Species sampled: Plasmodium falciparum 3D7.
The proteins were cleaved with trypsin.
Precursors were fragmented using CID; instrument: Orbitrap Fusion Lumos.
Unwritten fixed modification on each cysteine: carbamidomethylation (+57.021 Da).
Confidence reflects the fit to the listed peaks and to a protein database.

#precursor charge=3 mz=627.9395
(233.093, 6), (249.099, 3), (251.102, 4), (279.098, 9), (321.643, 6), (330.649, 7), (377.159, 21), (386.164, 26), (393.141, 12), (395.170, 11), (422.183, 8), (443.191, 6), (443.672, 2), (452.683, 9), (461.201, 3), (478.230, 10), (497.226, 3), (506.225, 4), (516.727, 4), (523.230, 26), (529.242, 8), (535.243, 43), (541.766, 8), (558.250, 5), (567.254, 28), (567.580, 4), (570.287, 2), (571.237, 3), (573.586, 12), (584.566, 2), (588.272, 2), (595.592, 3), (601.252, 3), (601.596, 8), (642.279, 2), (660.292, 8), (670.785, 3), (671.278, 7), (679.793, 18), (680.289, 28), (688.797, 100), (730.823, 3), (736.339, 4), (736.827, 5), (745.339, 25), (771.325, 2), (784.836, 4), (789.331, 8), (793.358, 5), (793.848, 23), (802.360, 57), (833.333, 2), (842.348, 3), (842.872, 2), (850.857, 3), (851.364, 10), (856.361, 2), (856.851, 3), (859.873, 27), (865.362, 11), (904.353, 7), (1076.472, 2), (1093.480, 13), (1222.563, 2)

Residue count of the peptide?
The peptide has 15 residues.

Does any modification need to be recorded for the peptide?
No, none.

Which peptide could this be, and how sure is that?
{"YDNINETKDEHTCSR": "99%"}

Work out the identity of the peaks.
a2 = 251.102; b2 = 279.098; y5-H2O^2+ = 321.643; y5^2+ = 330.649; y6-H2O^2+ = 386.164; b3 = 393.141; y6^2+ = 395.170; y3 = 422.183; y7^2+ = 452.683; a4 = 478.230; y12^3+ = 497.226; b4 = 506.225; y8^2+ = 516.727; y4 = 523.230; y13^3+ = 535.243; y9-H2O^2+ = 558.250; y9^2+ = 567.254; y14^3+ = 573.586; y5-H2O = 642.279; y5 = 660.292; y11-H2O^2+ = 679.793; b11^2+ = 680.289; y11^2+ = 688.797; b12^2+ = 730.823; y12-H2O^2+ = 736.339; y12-NH3^2+ = 736.827; y12^2+ = 745.339; y6-H2O = 771.325; y6 = 789.331; y13-H2O^2+ = 793.358; y13-NH3^2+ = 793.848; y13^2+ = 802.360; b7-NH3 = 833.333; y14-NH3^2+ = 851.364; y14^2+ = 859.873; y7 = 904.353; b9 = 1093.480